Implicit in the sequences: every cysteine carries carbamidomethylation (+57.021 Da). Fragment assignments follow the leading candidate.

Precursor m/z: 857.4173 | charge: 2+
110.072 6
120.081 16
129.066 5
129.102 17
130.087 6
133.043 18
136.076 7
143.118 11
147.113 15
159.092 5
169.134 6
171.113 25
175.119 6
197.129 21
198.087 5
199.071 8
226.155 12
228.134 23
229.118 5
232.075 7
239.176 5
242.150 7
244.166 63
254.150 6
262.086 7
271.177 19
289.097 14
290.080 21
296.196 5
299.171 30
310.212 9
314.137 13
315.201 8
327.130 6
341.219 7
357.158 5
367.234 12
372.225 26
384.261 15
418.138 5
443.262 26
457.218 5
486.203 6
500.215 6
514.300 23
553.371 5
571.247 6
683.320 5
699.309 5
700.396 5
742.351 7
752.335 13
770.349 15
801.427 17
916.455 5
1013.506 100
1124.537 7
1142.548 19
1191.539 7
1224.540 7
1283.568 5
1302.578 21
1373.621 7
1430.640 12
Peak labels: 147.11 (y1), 244.17 (y2), 315.20 (y3), 372.23 (y4), 443.26 (y5), 514.30 (y6), 801.43 (y8), 916.46 (y9), 1013.51 (y10), 1142.55 (y11), 1302.58 (y12), 1373.62 (y13), 1430.64 (y14), 171.11 (b2), 341.22 (b4), 129.10 (y1-18), 130.09 (y1-17), 226.16 (y2-18), 1124.54 (y11-18), 683.32 (b7-18), 143.12 (a2), 129.07 (internal-GA), 228.13 (internal-GLG), 232.08 (internal-AC), 242.15 (internal-LGA), 262.09 (internal-CE-28), 289.10 (internal-GAC), 290.08 (internal-CE), 299.17 (internal-GLGA), 314.14 (internal-PDT), 418.14 (internal-GACE), 500.22 (internal-PDTW), 133.04 (immonium C(cam)), 159.09 (immonium W)
What it could be:
- LGLGACEPDTWAAGAPK	near certain
Molecular formula: C75H116N20O24S | Share of listed intensity explained: 71% | Observed mass: 1712.820 Da

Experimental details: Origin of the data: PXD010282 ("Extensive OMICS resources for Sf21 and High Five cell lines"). The study covers Spodoptera frugiperda and Trichoplusia ni. Conditions of this sample: strain: Sf21; material: cells; extract: tryptic peptides, high pH reversed-phase prefractionated; method: MaxQuant Andromeda peak list, HCD FTMS. The protease here was trypsin. Charge deconvolution was applied to those fragments whose charge was readable.